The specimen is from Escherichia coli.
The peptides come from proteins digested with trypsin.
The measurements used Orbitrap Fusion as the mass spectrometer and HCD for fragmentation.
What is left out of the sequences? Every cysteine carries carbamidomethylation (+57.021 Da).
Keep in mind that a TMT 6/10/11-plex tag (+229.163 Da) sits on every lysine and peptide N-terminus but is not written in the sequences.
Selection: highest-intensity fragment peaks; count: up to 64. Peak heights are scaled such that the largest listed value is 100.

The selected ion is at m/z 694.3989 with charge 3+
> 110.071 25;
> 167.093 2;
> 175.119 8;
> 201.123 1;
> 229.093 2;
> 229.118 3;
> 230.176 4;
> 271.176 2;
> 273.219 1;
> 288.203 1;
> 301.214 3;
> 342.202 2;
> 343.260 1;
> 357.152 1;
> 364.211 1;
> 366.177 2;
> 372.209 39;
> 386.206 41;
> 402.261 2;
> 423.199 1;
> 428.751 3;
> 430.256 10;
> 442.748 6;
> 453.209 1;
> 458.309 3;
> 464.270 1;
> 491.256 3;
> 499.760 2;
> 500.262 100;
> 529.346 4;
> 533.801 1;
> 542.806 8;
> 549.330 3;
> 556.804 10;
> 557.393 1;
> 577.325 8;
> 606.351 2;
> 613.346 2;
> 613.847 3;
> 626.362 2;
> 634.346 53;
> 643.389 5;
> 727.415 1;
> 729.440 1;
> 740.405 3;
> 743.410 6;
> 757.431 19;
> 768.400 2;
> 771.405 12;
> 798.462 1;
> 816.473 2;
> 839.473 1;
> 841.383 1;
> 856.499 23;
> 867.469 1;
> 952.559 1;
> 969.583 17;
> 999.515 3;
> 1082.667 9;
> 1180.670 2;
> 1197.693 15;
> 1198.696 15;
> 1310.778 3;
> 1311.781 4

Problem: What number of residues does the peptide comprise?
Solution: It contains 17 residues.

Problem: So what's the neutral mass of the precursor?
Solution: 2080.175 Da, from (m/z − 1.00728) × 3.

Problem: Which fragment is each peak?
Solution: 110.071 -> H immonium; 175.119 -> y1; 201.123 -> internal-ID-CO; 229.093 -> internal-NN; 229.118 -> internal-ID; 271.176 -> y2-NH3; 288.203 -> y2; 342.202 -> internal-IDI; 357.152 -> internal-NNAG; 366.177 -> internal-HID; 386.206 -> b5++; 402.261 -> a2; 423.199 -> internal-GHID; 428.751 -> y8++; 430.256 -> b2; 442.748 -> b6++; 458.309 -> y4; 491.256 -> b7-H2O++; 500.262 -> b7++; 529.346 -> y5; 549.330 -> a3; 556.804 -> b8++; 577.325 -> b3; 613.346 -> b9++; 613.847 -> b9++ isotope; 626.362 -> y6-NH3; 634.346 -> b4; 643.389 -> y6; 740.405 -> y7-NH3; 757.431 -> y7; 768.400 -> b12-NH3++; 771.405 -> b5; 839.473 -> y8-NH3; 856.499 -> y8; 952.559 -> y9-NH3; 969.583 -> y9; 999.515 -> b7; 1082.667 -> y10; 1180.670 -> y11-NH3; 1197.693 -> y11; 1198.696 -> y11 isotope; 1310.778 -> y12; 1311.781 -> y12 isotope

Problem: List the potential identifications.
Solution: AEFGHIDILVNNAGLIR - 0.99

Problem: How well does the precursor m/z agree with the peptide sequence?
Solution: The m/z calculates to 694.3950, so the error is +5.6 ppm.

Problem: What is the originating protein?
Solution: 2-dehydro-3-deoxy-D-gluconate 5-dehydrogenase (kduD, P37769), residues 81 to 97.